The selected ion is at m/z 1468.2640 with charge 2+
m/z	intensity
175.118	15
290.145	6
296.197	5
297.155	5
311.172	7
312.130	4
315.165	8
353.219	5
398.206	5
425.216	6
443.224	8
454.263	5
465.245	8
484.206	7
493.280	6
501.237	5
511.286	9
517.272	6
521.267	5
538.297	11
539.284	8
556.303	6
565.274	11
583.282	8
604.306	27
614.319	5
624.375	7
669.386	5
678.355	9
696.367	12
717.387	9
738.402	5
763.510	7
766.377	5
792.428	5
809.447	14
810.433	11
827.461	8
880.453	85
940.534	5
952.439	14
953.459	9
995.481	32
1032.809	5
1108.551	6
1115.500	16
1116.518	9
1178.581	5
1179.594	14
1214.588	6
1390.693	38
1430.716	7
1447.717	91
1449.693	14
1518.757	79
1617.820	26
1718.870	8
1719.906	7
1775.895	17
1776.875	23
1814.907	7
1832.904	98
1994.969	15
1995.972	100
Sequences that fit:
#1 LGANSLLSAIYGGTVAGPNAIDYISNIDR 0.99
Modified residues: none; Chemical formula: C129H207N35O43; Calculated mass: 2934.5087 Da; Cleavages seen: 21 of 28; Neutral mass: 2934.513 Da; Order not fixed by the main ion series: L1-S5, S8-A9, P18-N19, N26-I27
Fragment annotation: y1 = 175.118, y2 = 290.145, NSL-H2O internal = 297.155, NSL internal = 315.165, b5-H2O = 425.216, b5 = 443.224, y4 = 517.272, b6-H2O = 538.297, b6-NH3 = 539.284, b6 = 556.303, y5 = 604.306, b7 = 669.386, y6 = 717.387, b8-H2O = 738.402, b9-H2O = 809.447, b9-NH3 = 810.433, b9 = 827.461, y7 = 880.453, b10 = 940.534, y8 = 995.481, y9 = 1108.551, y10 = 1179.594, y12 = 1390.693, y13 = 1447.717, y14 = 1518.757, y15 = 1617.820, y16 = 1718.870, y17 = 1775.895, y18-H2O = 1814.907, y18 = 1832.904, y19 = 1995.972

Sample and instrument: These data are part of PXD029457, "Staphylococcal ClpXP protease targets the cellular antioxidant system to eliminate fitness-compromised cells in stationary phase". Organism: Staphylococcus aureus. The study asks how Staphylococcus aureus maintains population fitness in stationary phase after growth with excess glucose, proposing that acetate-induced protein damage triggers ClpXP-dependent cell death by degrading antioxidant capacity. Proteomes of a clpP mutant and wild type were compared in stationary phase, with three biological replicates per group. Peptides were produced with trypsin as the protease. Data were collected on Orbitrap Fusion Lumos.